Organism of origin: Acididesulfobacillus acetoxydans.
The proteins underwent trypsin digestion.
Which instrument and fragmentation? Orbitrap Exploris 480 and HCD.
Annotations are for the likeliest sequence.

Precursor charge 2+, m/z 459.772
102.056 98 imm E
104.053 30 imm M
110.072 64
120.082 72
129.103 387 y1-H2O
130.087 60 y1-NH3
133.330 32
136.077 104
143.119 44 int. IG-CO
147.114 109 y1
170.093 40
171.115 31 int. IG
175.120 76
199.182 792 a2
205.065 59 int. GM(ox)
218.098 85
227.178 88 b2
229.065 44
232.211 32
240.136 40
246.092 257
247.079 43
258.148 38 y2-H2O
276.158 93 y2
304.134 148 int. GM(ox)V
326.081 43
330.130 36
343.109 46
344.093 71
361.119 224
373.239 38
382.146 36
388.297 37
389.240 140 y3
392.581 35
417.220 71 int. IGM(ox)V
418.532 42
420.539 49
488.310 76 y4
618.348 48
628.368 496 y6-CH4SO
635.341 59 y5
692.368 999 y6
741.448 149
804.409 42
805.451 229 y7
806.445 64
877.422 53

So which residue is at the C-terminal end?
Lysine, written K.

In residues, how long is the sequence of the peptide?
A total of 8 residues.

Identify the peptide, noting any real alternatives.
LIGM(ox)VLEK
Estimated confidence: 0.99
Close rivals: none close

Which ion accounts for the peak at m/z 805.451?
m/z 805.451 is y7: the last 7 residues (IGMVLEK), charge 1+.

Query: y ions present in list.
y1, y2, y3, y4, y5, y6 and y7.

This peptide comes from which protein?
2-hydroxyhexa-2,4-dienoate hydratase (DEACI_1573, A0A8S0X4M9), residues 177 to 184.

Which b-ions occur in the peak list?
b2.